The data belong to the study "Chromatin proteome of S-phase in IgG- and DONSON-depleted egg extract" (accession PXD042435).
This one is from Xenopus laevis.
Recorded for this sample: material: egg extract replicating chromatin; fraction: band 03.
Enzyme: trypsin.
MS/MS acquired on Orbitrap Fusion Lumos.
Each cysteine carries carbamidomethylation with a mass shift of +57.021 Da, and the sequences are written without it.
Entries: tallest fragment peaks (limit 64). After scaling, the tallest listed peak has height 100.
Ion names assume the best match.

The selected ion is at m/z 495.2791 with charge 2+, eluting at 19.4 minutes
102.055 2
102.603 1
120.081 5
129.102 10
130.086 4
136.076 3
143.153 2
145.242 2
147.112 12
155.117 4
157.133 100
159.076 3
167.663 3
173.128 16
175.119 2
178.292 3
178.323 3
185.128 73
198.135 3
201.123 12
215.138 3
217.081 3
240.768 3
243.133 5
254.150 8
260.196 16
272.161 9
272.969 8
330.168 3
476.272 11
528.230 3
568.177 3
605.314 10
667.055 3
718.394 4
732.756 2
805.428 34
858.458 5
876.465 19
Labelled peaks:
* 147.112 = y1 +K
* 260.196 = y2 +L
* 476.272 = y4 +SE
* 605.314 = y5 +E
* 718.394 = y6 +L
* 805.428 = y7 +S
* 876.465 = y8 +A
* 185.128 = b2 +IA
* 272.161 = b3 +S
* 129.102 = y1-H2O
* 130.086 = y1-NH3
* 858.458 = y8-H2O
* 254.150 = b3-H2O
* 157.133 = a2
* 159.076 = internal-AS
* 173.128 = internal-SL-CO
* 201.123 = internal-SL
* 215.138 = internal-LE-CO
* 217.081 = internal-ES
* 243.133 = internal-LE
* 330.168 = internal-SLE
* 102.055 = E immonium
Candidate peptides:
  IASLESELK, 99%
Modifications: none; Chemical formula: C43H76N10O16; Calculated monoisotopic mass: 988.5441 Da; Bond coverage: 7 of 8; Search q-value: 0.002; Observed mass: 988.544 Da